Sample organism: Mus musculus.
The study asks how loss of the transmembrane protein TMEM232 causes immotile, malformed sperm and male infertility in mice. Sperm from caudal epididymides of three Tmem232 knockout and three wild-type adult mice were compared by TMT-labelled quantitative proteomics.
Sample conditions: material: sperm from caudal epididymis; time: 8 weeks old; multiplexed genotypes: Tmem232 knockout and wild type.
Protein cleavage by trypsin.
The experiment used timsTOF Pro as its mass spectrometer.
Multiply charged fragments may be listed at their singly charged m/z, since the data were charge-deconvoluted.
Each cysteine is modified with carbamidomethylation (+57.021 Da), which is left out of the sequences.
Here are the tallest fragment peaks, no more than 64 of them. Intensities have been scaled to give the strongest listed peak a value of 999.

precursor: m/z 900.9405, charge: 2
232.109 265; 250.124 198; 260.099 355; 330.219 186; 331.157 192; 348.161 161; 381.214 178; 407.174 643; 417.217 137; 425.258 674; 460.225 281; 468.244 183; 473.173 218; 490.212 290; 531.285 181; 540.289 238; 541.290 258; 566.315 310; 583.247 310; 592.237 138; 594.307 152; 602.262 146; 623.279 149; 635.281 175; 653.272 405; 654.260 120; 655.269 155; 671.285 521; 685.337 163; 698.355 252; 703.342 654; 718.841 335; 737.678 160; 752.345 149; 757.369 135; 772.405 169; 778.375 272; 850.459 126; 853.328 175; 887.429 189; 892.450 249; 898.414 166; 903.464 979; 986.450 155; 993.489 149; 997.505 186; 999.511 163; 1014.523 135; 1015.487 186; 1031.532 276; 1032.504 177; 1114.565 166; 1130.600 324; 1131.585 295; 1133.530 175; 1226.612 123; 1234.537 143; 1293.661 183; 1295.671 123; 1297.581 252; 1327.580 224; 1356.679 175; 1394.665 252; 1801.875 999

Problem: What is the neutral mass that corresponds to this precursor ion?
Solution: 1799.866 Da, from (m/z − 1.00728) × 2.

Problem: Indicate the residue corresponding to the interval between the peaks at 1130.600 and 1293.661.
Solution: They sit 163.061 apart, and that matches tyrosine (Y) (residue mass 163.063).

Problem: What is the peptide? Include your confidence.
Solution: {"CVFTYVQSLYN(+0.98)HLR": "99%"}

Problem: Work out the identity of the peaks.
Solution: y7 at 903.464 | y3 at 425.258 | y5 at 703.342 | b3 at 407.174 | b5 at 671.285 | b5-H2O at 653.272 | y9 at 1130.600 | b4-H2O at 490.212 | y8 at 1031.532 | a2 at 232.109 | y4 at 540.289 | y10 at 1293.661 | b7 at 898.414 | b6-H2O at 752.345

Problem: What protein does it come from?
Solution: Smoothelin-like protein 2 (Smtnl2, Q8CI12), residues 440 to 453 (not unique: other genes encoding it, 1).

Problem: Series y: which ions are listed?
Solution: y3, y4, y5, y7, y8, y9 and y10.

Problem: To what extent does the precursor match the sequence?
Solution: Calculated m/z: 900.9405; error: 0.0 ppm.

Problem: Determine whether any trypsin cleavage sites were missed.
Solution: Zero.